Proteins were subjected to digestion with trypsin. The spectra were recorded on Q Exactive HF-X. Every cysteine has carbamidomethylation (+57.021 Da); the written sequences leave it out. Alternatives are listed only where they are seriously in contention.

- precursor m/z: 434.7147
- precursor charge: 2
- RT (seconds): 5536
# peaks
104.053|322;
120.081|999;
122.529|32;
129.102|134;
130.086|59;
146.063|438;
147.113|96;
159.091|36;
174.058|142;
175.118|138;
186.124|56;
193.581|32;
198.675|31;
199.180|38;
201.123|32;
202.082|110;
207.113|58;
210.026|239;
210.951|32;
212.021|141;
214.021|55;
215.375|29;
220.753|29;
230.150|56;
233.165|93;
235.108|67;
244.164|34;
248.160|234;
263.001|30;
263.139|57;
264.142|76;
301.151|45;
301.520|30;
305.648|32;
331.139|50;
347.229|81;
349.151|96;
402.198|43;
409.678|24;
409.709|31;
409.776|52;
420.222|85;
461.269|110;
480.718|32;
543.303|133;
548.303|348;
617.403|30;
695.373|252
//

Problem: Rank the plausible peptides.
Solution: (ac)-MFSNVTK (prob. 99%)

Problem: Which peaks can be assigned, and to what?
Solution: imm M = 104.05; imm F = 120.08; y1-H2O = 129.10; y1-NH3 = 130.09; a1 = 146.06; y1 = 147.11; b1 = 174.06; internal VT = 201.12; internal SN = 202.08; internal FS-CO = 207.11; y2-H2O = 230.15; internal FS = 235.11; y2 = 248.16; internal SNV = 301.15; internal FSN-H2O = 331.14; y3 = 347.23; internal FSN = 349.15; internal SNVT = 402.20; y4 = 461.27; y5 = 548.30; y6 = 695.37

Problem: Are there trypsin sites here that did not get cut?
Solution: Missed sites: 0.

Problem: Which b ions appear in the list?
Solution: b1.

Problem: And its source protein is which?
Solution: BSD domain-containing protein (DPMN_044294, A0A9D4D206, Dreissena polymorpha), residues 1 to 7 (shared; other genes: 1).

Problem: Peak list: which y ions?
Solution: y1, y2, y3, y4, y5 and y6.